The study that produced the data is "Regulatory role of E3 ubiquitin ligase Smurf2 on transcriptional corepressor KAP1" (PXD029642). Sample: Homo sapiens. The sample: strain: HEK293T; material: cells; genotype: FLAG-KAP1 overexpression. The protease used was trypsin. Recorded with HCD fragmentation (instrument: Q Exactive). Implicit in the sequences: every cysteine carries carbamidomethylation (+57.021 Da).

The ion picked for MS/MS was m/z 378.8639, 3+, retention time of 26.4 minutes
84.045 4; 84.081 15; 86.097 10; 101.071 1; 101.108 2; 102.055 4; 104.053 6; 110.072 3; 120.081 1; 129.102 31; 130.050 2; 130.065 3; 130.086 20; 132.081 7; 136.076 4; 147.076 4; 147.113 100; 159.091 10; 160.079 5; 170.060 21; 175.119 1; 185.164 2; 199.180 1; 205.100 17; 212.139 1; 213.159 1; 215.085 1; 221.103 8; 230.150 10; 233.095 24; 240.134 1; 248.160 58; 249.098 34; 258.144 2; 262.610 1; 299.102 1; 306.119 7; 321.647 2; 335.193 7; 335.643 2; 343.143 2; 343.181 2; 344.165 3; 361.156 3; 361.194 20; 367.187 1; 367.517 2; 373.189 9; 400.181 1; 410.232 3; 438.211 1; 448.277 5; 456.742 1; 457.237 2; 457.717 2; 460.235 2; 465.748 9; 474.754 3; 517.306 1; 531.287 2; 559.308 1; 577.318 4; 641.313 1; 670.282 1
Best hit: WENKELSTK - very high, 99%
Elemental formula: C50H79N13O17; Theoretical neutral mass: 1133.5717 Da; Intensity explained: 60%; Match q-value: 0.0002; Measured neutral mass: 1133.570 Da
Peak annotations:
* 84.045 = imm(E-H2O)
* 84.081 = imm(K-NH3)
* 86.097 = imm(L/I)
* 101.108 = imm(K)
* 102.055 = imm(E)
* 129.102 = y_1-H2O+
* 130.086 = y_1-NH3+
* 147.113 = y_1+
* 159.091 = imm(W)
* 230.150 = y_2-H2O+
* 240.134 = internal KE-H2O
* 248.160 = y_2+
* 258.144 = internal KE
* 335.193 = y_3+
* 335.643 = b_5-NH3++
* 373.189 = precursor-NH3+++
* 410.232 = y_7++
* 448.277 = y_4+
* 465.748 = y_8-H2O++
* 474.754 = y_8++
* 559.308 = y_5-H2O+
* 577.318 = y_5+
* 670.282 = b_5-NH3+